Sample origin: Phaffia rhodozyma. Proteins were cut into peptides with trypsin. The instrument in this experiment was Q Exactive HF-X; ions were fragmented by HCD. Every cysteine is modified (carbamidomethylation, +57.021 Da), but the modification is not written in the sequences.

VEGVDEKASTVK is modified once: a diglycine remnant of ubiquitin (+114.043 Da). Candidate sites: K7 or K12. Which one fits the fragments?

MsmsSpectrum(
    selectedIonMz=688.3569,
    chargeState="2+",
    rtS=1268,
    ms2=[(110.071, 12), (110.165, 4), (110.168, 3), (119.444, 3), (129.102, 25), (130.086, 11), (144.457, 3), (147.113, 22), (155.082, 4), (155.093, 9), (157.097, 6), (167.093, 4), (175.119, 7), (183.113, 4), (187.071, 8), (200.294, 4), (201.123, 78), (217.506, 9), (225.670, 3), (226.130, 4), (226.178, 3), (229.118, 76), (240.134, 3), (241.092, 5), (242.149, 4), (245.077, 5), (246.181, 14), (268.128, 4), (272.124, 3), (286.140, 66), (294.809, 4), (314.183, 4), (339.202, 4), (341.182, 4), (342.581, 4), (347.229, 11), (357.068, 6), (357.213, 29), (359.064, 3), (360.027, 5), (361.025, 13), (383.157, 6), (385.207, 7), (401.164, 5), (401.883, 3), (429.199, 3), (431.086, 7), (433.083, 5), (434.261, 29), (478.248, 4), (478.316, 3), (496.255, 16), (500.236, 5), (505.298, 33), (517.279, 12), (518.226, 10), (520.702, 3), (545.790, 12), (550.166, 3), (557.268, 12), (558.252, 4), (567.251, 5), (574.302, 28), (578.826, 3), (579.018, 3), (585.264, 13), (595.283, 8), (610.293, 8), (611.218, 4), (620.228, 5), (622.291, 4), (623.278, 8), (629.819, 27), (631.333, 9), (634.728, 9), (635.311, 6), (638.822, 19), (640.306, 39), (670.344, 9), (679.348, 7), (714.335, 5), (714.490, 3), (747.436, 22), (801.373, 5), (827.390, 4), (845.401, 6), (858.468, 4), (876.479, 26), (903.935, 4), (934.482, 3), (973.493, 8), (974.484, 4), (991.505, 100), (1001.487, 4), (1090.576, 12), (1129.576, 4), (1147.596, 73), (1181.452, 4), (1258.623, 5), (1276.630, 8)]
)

The modification lies on K7, hence VEGVDEK(+114.04)ASTVK. K7 fits y1 at 147.113, y4 at 434.261 and y5 at 505.298; the alternative, K12, fails to.

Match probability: 99%
Ions assigned:
129.102  y1-H2O
130.086  y1-NH3
147.113  y1
157.097  int(GV)
187.071  int(EG)
201.123  a2
229.118  b2
245.077  int(DE)
246.181  y2
268.128  b3-H2O
272.124  int(GVD)
286.140  b3
314.183  int(K(+114.04)A)
347.229  y3
357.213  a4
385.207  b4
401.164  int(EGVD)
434.261  y4
496.255  y8²⁺
500.236  b5
505.298  y5
545.790  y9²⁺
558.252  int(DEK(+114.04)A)
574.302  y10²⁺
629.819  y11-H2O²⁺
638.822  y11²⁺
679.348  precursor-H2O²⁺
747.436  y6
858.468  y7-H2O
876.479  y7
973.493  y8-H2O
974.484  y8-NH3
991.505  y8
1090.576  y9
1129.576  y10-H2O
1147.596  y10
1258.623  y11-H2O
1276.630  y11